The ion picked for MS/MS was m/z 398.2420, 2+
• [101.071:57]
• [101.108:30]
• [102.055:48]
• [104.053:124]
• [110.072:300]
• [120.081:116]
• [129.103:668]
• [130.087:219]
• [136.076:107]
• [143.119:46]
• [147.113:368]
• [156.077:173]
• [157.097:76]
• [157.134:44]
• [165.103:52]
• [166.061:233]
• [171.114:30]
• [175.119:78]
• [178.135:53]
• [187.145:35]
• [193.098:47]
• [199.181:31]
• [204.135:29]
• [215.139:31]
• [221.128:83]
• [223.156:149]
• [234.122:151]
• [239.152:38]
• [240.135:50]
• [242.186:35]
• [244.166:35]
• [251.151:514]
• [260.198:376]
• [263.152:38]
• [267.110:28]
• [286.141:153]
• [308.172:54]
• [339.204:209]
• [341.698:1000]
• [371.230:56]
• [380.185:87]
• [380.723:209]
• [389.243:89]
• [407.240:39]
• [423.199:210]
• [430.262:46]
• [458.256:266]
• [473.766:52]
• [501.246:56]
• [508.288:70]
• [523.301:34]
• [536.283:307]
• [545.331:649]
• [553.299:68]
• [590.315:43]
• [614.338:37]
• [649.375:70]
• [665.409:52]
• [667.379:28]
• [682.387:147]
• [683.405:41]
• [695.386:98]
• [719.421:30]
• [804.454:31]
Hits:
* LHGVELK (0.99)
Calculated mass: 794.4650 Da
Share of listed intensity explained: 64%
Protein match: Bifunctional protein GlmU (MMP1076, Q6LYB5)
Location: 198-204
Observed mass: 794.469 Da
Peak identities: 147.11 -> y1 | 260.20 -> y2 | 389.24 -> y3 | 545.33 -> y5 | 682.39 -> y6 | 341.70 -> y6²⁺ | 251.15 -> b2 | 308.17 -> b3 | 407.24 -> b4 | 536.28 -> b5 | 649.38 -> b6 | 129.10 -> y1-H2O | 130.09 -> y1-NH3 | 242.19 -> y2-H2O | 371.23 -> y3-H2O | 223.16 -> a2 | 508.29 -> a5 | 157.10 -> internal-GV | 286.14 -> internal-GVE | 423.20 -> internal-HGVE | 101.11 -> immonium K | 102.06 -> immonium E | 110.07 -> immonium H

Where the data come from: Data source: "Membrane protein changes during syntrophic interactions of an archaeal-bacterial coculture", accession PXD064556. Organisms in this study: Nitratidesulfovibrio vulgaris str. Hildenborough and Methanococcus maripaludis S2. Experimental condition: treatment: monoculture; material: whole cells; medium: CCMA medium, anaerobic, 37 °C; time: stationary phase. Protein cleavage by trypsin. Setup: Orbitrap Exploris 480, HCD.